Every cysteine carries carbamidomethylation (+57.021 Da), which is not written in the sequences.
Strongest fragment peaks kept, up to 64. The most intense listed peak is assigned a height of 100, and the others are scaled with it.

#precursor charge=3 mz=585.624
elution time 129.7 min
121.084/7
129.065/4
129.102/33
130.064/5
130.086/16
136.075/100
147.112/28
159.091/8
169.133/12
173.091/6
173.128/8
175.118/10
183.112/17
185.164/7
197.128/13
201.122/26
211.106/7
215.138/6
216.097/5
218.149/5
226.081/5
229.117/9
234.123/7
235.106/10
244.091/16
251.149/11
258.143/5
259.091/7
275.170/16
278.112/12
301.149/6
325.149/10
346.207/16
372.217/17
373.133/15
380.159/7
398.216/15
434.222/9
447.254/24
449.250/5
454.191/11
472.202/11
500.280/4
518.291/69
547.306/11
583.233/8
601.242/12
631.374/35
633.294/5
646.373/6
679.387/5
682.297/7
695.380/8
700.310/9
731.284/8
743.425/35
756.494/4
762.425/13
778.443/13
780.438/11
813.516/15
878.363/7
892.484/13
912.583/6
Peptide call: EVNEEVYNFLATAGAK (secure, 99%)
Formula: C78H119N19O27
Theoretical neutral mass: 1753.8523 Da
Share of listed intensity explained: 65%
Bonds covered: 13 of 15
Protein: Aconitate hydratase, mitochondrial (ACO2, A0A671VX76)
Residues: 199-214
Protein's organism: Sparus aurata
Neutral mass: 1753.850 Da
Identified fragments: 129.065 (internal AG), 129.102 (y1-H2O), 130.086 (y1-NH3), 136.075 (Imm-Y), 147.112 (y1), 173.091 (internal AT), 201.122 (a2), 211.106 (b2-H2O), 216.097 (internal NE-CO), 218.149 (y2), 226.081 (internal NE-H2O), 229.117 (b2), 244.091 (internal NE), 258.143 (y3-NH3), 259.091 (internal EE), 275.170 (y3), 278.112 (internal YN), 301.149 (internal ATAG), 325.149 (b3-H2O), 346.207 (y4), 373.133 (internal NEE), 447.254 (y5), 454.191 (b4-H2O), 472.202 (b4), 500.280 (y6-H2O), 518.291 (y6), 583.233 (b5-H2O), 601.242 (b5), 631.374 (y7), 682.297 (b6-H2O), 700.310 (b6), 778.443 (y8), 892.484 (y9)

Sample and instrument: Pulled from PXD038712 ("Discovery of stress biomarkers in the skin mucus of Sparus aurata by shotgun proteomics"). The sample originates from Sparus aurata. Protein digestion was performed with trypsin. Spectra were acquired on Q Exactive.